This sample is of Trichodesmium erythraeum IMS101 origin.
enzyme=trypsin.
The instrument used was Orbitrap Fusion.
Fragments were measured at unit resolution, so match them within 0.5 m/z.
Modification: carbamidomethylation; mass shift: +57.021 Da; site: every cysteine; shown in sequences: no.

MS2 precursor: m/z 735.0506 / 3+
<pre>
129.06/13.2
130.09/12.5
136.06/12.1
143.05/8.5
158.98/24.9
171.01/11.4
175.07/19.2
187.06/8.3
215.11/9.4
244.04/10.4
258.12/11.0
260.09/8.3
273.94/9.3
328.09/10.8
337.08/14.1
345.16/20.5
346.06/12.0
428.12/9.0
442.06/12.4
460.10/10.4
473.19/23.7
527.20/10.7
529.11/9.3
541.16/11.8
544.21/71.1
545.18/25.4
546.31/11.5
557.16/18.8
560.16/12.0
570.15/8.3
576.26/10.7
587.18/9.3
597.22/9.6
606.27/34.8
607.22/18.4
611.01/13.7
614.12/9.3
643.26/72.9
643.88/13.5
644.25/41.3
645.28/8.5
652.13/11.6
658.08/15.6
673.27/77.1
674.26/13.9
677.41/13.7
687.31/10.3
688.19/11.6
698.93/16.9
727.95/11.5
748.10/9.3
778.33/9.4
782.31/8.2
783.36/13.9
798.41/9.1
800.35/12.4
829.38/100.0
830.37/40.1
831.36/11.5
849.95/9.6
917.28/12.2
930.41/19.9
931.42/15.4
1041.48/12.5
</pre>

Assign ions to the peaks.
175.07 y1 | 345.16 y3 | 473.19 y4 | 544.21 y5 | 643.26 y6 | 829.38 y7 | 930.41 y8 | 587.18 y10²⁺ | 244.04 b2 | 687.31 b6 | 800.35 b7 | 527.20 y5-NH3 | 1041.48 y9-NH3 | 782.31 b7-H2O | 783.36 b7-NH3 | 328.09 b3-NH3 or y3-NH3 | 158.98 imm W | 545.18 y5 M+1

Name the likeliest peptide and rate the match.
DKTLTQITEDQTWVAQAVR - 99%

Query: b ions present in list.
b2, b6 and b7.

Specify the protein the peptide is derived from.
Protein serine/threonine phosphatases (Tery_3297, Q10ZB9), residues 125 to 143.

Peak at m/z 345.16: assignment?
m/z 345.16 is labelled y3, which refers to the last 3 residues (AVR), charge 1+.